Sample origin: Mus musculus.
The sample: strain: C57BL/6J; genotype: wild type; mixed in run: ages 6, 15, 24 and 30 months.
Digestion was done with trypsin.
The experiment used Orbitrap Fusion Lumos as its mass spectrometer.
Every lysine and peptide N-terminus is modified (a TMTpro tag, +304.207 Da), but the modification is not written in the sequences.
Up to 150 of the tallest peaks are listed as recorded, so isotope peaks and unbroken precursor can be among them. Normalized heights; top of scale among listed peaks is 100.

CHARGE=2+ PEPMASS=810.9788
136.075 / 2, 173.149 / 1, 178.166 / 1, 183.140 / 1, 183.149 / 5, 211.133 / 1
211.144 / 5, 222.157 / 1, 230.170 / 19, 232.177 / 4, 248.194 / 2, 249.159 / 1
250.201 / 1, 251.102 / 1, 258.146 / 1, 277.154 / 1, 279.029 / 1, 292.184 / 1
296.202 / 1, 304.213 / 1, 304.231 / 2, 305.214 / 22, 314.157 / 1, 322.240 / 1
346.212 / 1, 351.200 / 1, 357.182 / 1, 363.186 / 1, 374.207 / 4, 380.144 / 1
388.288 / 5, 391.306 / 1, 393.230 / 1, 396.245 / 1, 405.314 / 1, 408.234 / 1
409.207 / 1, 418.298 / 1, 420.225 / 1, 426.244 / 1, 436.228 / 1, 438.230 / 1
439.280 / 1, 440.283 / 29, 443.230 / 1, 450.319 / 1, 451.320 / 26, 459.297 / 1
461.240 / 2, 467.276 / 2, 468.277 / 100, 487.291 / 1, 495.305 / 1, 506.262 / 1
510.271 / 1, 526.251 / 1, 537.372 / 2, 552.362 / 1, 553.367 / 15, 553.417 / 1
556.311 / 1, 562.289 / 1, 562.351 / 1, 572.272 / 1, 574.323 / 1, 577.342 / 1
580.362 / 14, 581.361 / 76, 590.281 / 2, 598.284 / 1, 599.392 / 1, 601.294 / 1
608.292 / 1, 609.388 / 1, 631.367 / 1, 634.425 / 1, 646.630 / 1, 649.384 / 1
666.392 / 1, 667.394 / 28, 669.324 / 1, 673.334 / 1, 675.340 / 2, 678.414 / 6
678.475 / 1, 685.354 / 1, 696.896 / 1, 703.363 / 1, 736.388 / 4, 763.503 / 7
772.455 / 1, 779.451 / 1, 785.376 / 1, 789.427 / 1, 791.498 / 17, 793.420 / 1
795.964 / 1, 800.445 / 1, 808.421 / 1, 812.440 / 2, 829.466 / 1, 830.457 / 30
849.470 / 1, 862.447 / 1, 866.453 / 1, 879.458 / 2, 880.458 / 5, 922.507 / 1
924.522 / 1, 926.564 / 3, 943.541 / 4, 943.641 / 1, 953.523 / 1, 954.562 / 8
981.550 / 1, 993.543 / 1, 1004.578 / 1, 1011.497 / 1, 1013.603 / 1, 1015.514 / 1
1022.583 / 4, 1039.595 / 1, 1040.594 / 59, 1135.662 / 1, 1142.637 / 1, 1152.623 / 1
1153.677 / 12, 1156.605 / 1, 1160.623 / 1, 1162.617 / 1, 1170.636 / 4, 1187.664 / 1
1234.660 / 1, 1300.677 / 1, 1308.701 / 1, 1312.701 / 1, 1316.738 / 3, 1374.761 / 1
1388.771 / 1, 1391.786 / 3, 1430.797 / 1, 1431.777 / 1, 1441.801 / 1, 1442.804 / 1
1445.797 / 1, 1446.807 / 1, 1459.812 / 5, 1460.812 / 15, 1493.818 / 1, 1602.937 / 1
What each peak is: 136.08 is imm(Y) | 183.15 is int LP-CO | 211.14 is int LP | 249.16 is int IY-CO | 251.10 is int YS | 277.15 is int IY | 305.21 is tag ion | 374.21 is int PIY | 380.14 is int YSE | 440.28 is a1+ | 451.32 is y1+ | 461.24 is int PIYS | 468.28 is b1+ | 487.29 is int LPIY | 553.37 is a2+ | 562.35 is y2-H2O+ | 577.34 is y7++ | 580.36 is y2+ | 581.36 is b2+ | 590.28 is int PIYSE | 649.38 is y3-H2O+ | 667.39 is y3+ | 678.41 is b3+ | 763.50 is a4+ | 791.50 is b4+ | 830.46 is y4+ | 926.56 is a5+ | 943.54 is y5+ | 954.56 is b5+ | 1022.58 is y6-H2O+ | 1040.59 is y6+ | 1135.66 is y7-H2O+ | 1142.64 is a7+ | 1152.62 is b7-H2O+ | 1153.68 is y7+ | 1170.64 is b7+
Call: YLPIYSEK (confidence 0.99)
Modified residues: only the fixed ones
Share of listed intensity explained: 79%
Backbone bonds with an ion: 7 of 7
Source protein: Myosin-11 (Myh11, O08638)
Residues: 130-137
Neutral mass: 1619.943 Da